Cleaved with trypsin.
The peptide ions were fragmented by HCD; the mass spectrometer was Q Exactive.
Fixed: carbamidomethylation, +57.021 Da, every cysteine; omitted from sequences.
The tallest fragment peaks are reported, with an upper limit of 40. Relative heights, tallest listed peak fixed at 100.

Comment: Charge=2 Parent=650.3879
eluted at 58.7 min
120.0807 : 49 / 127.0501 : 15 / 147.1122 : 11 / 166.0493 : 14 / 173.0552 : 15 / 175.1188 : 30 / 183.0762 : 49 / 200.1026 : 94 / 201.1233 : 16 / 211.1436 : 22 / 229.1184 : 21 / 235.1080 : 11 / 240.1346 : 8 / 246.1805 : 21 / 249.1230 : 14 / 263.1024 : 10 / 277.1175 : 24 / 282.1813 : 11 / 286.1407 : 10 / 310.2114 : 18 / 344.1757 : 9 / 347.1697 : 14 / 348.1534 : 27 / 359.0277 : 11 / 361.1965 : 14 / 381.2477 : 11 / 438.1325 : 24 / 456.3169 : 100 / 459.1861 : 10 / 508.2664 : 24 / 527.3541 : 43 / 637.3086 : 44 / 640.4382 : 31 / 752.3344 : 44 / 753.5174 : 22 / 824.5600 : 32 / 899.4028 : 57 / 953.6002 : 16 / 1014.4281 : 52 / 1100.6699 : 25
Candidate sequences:
  AQFEALIAPLVK	secure
Elemental formula: C62H102N14O16
Monoisotopic mass: 1298.7598 Da
Matched intensity: 60%
Order not fixed by the main ion series: A1-Q2, P9-L10
Fragment ions: F immonium 120.0807; y1 147.1122; b2-NH3 183.0762; b2 200.1026; int PL 211.1436; y2 246.1805; int FE-CO 249.1230; int FE 277.1175; int IAP 282.1813; int PLV 310.2114; b3 347.1697; int FEA 348.1534; int APLV 381.2477; y4 456.3169; b4-NH3 459.1861; y5 527.3541; y6 640.4382; y7 753.5174; y8 824.5600; y9 953.6002; y10 1100.6699